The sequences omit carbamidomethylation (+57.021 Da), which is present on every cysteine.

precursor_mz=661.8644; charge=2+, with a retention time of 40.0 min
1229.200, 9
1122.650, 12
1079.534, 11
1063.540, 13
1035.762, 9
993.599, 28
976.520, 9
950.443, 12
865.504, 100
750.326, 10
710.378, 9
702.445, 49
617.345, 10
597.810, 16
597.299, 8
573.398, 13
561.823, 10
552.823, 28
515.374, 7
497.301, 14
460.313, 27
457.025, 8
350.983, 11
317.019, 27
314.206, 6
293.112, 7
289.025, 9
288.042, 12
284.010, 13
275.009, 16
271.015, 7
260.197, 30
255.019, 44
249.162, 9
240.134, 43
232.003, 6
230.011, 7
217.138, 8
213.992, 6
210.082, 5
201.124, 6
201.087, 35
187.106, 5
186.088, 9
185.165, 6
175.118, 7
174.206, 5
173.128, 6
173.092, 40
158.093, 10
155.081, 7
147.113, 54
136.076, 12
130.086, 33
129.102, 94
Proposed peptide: AEEKYEISLLK
How sure: 99%
Calculated mass: 1321.7129 Da | Precursor error: +1.0 ppm | Protein: Translin-associated factor X-interacting protein 1 (TSNAXIP1, Q2TAA8) | Taxon: Homo sapiens | Stretches of unproven order: A1-E2
Marked peaks: 129.102: y1-H2O, 130.086: y1-NH3, 136.076: Y immonium, 147.113: y1, 173.092: a2, 173.128: int(IS-CO), 201.087: b2, 201.124: int(IS), 260.197: y2, 293.112: int(YE), 314.206: int(ISL), 460.313: y4, 497.301: y8++, 552.823: y9-H2O++, 561.823: y9++, 573.398: y5, 617.345: y10-H2O++, 702.445: y6, 750.326: b6, 865.504: y7, 950.443: b8, 993.599: y8, 1063.540: b9, 1122.650: y9

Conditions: The specimen is from Homo sapiens. Digestion enzyme: trypsin. For these spectra the fragmentation method was HCD.